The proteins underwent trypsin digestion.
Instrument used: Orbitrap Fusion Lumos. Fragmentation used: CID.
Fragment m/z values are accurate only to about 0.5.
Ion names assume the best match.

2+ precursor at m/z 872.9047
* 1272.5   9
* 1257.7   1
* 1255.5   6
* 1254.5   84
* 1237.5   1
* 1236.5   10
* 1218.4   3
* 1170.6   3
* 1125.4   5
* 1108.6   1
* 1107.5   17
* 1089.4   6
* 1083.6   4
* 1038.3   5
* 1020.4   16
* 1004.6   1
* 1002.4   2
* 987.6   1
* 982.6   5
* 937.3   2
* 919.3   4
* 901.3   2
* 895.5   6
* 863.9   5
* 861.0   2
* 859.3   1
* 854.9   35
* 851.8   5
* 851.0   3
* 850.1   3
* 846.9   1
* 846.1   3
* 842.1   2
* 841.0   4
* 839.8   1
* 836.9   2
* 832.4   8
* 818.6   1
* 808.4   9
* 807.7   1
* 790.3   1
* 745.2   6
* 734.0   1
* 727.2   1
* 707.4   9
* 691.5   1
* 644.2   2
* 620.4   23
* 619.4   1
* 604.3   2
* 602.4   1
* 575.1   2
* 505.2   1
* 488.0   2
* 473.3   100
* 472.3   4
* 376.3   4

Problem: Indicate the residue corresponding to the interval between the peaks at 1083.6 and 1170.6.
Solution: The observed gap, 87.0, agrees with the residue mass of serine (S), 87.0.

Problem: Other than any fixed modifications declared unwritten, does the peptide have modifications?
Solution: Modified: yes (acetylation on the N-terminus and a TMT 6/10/11-plex tag on K14).

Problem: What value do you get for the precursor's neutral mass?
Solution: With 1.00728 as the proton mass, (m/z − 1.00728) × 2 = 1743.795 Da.

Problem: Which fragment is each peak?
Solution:
376.3 → y1
473.3 → y2
620.4 → y3
707.4 → y4
895.5 → y6
982.6 → y7
1083.6 → y8
1170.6 → y9
1038.3 → b10
1125.4 → b11
1272.5 → b12
644.2 → b6-H2O
745.2 → b7-H2O
832.4 → b8-H2O
919.3 → b9-H2O
1020.4 → b10-H2O
1107.5 → b11-H2O
1254.5 → b12-H2O
808.4 → y5 or y13++
863.9 → parent-H2O++
1108.6 → b11-H2O isotope

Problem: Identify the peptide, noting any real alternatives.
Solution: (+42.01)-SDQDSSTSSTSFPK(+229.16), very high, 99%

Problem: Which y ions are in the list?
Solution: y1, y2, y3, y4, y6, y7, y8 and y9.